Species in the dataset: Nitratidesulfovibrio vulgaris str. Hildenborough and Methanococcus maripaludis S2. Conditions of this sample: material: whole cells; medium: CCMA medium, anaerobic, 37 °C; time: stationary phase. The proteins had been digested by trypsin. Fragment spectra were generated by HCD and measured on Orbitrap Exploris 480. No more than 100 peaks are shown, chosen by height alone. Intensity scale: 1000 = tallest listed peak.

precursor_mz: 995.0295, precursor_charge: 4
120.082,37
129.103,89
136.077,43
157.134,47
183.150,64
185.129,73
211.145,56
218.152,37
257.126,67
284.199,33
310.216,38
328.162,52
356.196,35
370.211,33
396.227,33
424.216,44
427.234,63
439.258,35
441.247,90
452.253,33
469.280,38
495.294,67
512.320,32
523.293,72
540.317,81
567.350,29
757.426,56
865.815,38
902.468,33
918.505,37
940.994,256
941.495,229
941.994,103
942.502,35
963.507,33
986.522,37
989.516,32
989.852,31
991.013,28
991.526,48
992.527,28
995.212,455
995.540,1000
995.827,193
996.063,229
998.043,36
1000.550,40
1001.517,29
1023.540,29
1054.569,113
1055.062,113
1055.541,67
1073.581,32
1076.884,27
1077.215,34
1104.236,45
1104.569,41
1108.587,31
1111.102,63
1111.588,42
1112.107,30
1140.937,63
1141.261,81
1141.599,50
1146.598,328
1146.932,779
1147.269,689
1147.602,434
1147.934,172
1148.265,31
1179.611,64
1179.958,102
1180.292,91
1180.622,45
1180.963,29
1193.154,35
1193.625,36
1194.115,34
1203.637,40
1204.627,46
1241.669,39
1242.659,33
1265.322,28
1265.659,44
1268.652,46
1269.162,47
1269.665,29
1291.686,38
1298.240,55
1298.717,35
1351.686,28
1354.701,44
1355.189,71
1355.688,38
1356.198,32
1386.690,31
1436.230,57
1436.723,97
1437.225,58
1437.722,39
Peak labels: y6 at 757.426, y16(2+) at 940.994, y18(2+) +NI at 1054.569, y19(2+) +I at 1111.102, y21(2+) +EW at 1268.652, y23(2+) +GD at 1354.701, y24(2+) +Y at 1436.230, y29(3+) at 1146.598, y30(3+) +V at 1179.611, b2 +LA at 185.129, b4 +AN at 370.211, b5 +A at 441.247, b6 +V at 540.317, y1-H2O at 129.103, b5-NH3 at 424.216, b6-NH3 at 523.293, a2 at 157.134, a6 at 512.320, internal AAN at 257.126, internal VPL at 310.216, internal AANA at 328.162, internal ANAV at 356.196, internal PLVE at 439.258, internal PLVEK at 567.350, immonium Y at 136.077, y16(2+) 13C at 941.495, y16(2+) 13C2 at 941.994, y16(2+) 13C3 at 942.502, y18(2+) 13C at 1055.062, y29(3+) 13C at 1146.932, y29(3+) 13C2 at 1147.269, y29(3+) 13C3 at 1147.602, y21(2+) 13C at 1269.162, y21(2+) 13C2 at 1269.665, y24(2+) 13C at 1436.723, y24(2+) 13C2 at 1437.225, y24(2+) 13C3 at 1437.722
Top candidate: LAANAVPLVEKYGDEWINIPEEELAARIDEIPRDK
How sure: fairly confident, 90%
Next best: n/a
Chemical formula: C178H282N46O57
Monoisotopic mass: 3976.0582 Da
Error: +7.7 ppm
Cleavages seen: 11 of 34
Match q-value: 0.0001
Source protein: Pyridine nucleotide-disulfide oxidoreductase (DVU_3212, Q726E1)
Taxon: Nitratidesulfovibrio vulgaris